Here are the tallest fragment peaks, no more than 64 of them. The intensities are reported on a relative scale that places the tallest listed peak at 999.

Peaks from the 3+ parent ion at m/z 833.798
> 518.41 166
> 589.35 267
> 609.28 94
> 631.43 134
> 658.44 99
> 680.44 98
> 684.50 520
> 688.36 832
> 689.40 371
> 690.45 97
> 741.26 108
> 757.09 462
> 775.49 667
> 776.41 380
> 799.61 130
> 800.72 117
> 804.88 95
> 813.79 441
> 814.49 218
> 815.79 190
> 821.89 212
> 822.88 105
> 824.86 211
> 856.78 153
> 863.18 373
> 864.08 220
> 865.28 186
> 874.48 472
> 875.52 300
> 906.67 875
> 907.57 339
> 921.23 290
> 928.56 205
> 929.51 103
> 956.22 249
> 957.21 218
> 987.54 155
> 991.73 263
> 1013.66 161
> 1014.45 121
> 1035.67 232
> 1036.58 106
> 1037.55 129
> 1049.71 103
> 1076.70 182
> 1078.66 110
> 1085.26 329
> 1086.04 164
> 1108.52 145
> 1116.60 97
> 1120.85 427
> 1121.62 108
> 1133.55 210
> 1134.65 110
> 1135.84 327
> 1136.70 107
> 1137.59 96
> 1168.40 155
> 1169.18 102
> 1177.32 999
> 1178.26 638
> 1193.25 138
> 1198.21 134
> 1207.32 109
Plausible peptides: {"KYIIAPNGLQVGEEIVSGNSVAIK": 0.99}
Modifications: none | Chemical formula: C112H187N29O35 | Monoisotopic mass: 2498.3744 Da | Intensity explained: 55% | Bond coverage: 13 of 23 | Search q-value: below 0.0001 | Measured neutral mass: 2498.372 Da | Order not fixed by the main ion series: K1-I4, P6-G8, L9-E13, N19-S20
Ion assignments:
- b4, 518.41
- b5, 589.35
- y6, 631.43
- y7, 688.36
- y7 isotope, 689.40
- b14++, 757.09
- y8, 775.49
- y8 isotope, 776.41
- b15++, 813.79
- y16++, 821.89
- b16++, 863.18
- y9, 874.48
- y9 isotope, 875.52
- b17++, 906.67
- y19++, 956.22
- y10, 987.54
- y20++, 991.73
- b20++, 1035.67
- b21++, 1085.26
- y11, 1116.60
- b22++, 1120.85
- b23++, 1177.32

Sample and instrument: Species listed for the study: Bathymodiolus thermophilus and Bathymodiolus azoricus. Sample conditions: material: gill tissue. The peptides come from proteins digested with trypsin. The fragment scans are low resolution (about ±0.5 m/z).